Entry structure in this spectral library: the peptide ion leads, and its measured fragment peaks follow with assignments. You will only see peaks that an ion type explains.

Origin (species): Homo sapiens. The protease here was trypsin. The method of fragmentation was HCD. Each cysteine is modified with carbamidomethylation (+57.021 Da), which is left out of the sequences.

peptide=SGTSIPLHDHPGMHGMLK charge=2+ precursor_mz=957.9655
    (110.0718,29.2) (immonium H)
    (129.1022,12.4) (y1-H2O)
    (130.0857,5.3) (y1-NH3)
    (147.1129,20.6) (y1)
    (228.0975,7.1) (b3-H2O)
    (246.1076,7.8) (b3)
    (315.1310,100.0) (b4-H2O)
    (333.1415,26.3) (b4)
    (428.2126,28.8) (b5-H2O)
    (448.2559,10.6) (y4)
    (463.2307,31.1) (PLHD internal)
    (585.3141,11.6) (y5)
    (600.2891,19.7) (b12^2)
    (630.2940,8.4) (y11^2)
    (735.3634,77.7) (y13^2)
    (773.3790,8.5) (y7)
    (870.4327,64.6) (y8)
    (908.4339,6.6) (b9)
    (948.9594,11.3) (prec-H2O^2)
    (1007.4839,37.3) (y9)
    (1045.5043,21.0) (b10)
    (1122.5194,19.6) (y10)
    (1259.5848,22.1) (y11)
    (1372.6560,7.4) (y12)
    (1451.6926,6.7) (y13-H2O)
    (1469.7184,74.6) (y13)
Confidence: very strong

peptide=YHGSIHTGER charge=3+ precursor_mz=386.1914
    (110.0726,100.0) (immonium H)
    (136.0770,45.9) (immonium Y)
    (175.1208,22.6) (y1)
    (195.0900,9.6) (HG internal)
    (273.1374,21.2) (a2)
    (282.1237,3.0) (HGS internal)
    (291.1462,26.6) (y5-H2O^2)
    (300.1517,34.4) (y5^2)
    (301.1321,48.7) (b2)
    (331.8364,56.5) (y9^3)
    (347.6864,3.9) (y6-H2O^2)
    (358.1554,3.3) (b3)
    (361.1863,26.5) (y3)
    (380.1874,15.5) (prec-H2O^3)
    (395.2059,12.4) (HGSI internal)
    (419.7153,43.6) (y8-H2O^2)
    (427.1762,3.9) (b4-H2O)
    (428.7221,34.6) (y8^2)
    (444.2236,3.3) (y4-H2O)
    (445.1905,11.8) (b4)
    (462.2343,93.7) (y4)
    (488.2446,4.2) (y9-H2O^2)
    (488.7464,5.0) (y9-H2O^2 M+1)
    (497.2499,20.1) (y9^2)
    (540.2645,4.3) (b5-H2O)
    (558.2718,9.9) (b5)
    (581.2833,8.4) (y5-H2O)
    (599.3001,24.0) (y5)
    (712.3807,2.8) (y6)
    (799.4188,3.6) (y7)
    (856.4326,12.5) (y8)
Confidence: very strong

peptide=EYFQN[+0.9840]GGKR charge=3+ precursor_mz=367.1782
    (120.0813,100.0) (immonium F)
    (136.0761,46.3) (immonium Y)
    (175.1195,15.5) (y1)
    (180.6224,3.2) (y3^2)
    (209.1326,24.7) (y4^2)
    (258.1323,5.8) (y5-NH3^2)
    (265.1191,15.1) (a2)
    (266.6462,24.4) (y5^2)
    (269.8086,5.8) (y7^3)
    (275.1042,2.8) (b2-H2O)
    (276.1349,13.0) (FQ internal)
    (303.2155,2.7) (y2)
    (322.1628,65.3) (y6-NH3^2)
    (330.6754,9.8) (y6^2)
    (360.2356,5.8) (y3)
    (395.6993,2.1) (y7-NH3^2)
    (400.2345,2.5) (y4-NH3)
    (404.2101,14.3) (y7^2)
    (417.2581,28.9) (y4)
    (515.2623,6.0) (y5-NH3)
    (532.2852,63.7) (y5)
    (643.3186,12.1) (y6-NH3)
    (660.3451,10.4) (y6)
Confidence: very strong

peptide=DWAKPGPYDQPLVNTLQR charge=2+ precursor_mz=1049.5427
    (101.0712,2.5) (immonium Q)
    (136.0760,3.8) (immonium Y)
    (159.0925,2.8) (immonium W)
    (175.1187,20.2) (y1)
    (200.1393,46.5) (AK internal)
    (213.1597,2.6) (LV internal)
    (226.1550,4.2) (KP internal)
    (242.1482,3.2) (LQ internal)
    (244.0935,2.7) (DQ internal)
    (261.1225,2.7) (PY internal)
    (274.1187,27.1) (a2)
    (284.1024,3.4) (b2-H2O)
    (302.1132,60.4) (b2)
    (373.1506,21.6) (b3)
    (484.2173,4.1) (b4-NH3)
    (530.2270,13.1) (PGPYD internal)
    (631.3545,3.1) (y5)
    (722.3806,4.6) (y12^2)
    (799.4226,16.3) (y14^2)
    (799.9191,21.7) (y14^2 M+1)
    (863.4644,16.7) (y15^2)
    (863.9678,19.5) (y15^2 M+1)
    (940.5627,32.4) (y8)
    (1051.5868,3.0) (y9-NH3)
    (1068.6176,41.2) (y9)
    (1183.6377,2.5) (y10)
    (1443.7378,9.5) (y12)
    (1449.7393,3.7) (b13-H2O)
    (1500.7629,8.3) (y13)
    (1501.7609,8.8) (y13 M+1)
    (1580.8099,3.2) (y14-NH3)
    (1597.8331,100.0) (y14)
Confidence: very strong